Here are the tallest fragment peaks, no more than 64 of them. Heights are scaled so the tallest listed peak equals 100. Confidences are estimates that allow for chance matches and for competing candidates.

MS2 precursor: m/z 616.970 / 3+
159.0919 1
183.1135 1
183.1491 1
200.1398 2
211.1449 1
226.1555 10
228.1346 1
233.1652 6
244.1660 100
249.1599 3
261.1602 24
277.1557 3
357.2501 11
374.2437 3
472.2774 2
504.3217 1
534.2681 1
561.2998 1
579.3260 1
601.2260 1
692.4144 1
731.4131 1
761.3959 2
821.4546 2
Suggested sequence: QVFPSDWDINIYSHK
Reliability: low, 60%
What each peak is:
- 534.2681: y4
- 761.3959: y6
- 228.1346: b2
- 200.1398: a2
- 159.0919: imm W

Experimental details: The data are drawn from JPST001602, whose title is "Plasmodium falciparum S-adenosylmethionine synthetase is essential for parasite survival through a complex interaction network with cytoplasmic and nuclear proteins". Sample details: organism: Plasmodium falciparum; strain: NF54; extract: streptavidin pull-down of biotinylated proteins; method: nanoLC-MS/MS Orbitrap Exploris 480 DDA positive mode. The sample was digested using trypsin. The spectra were recorded with HCD fragmentation.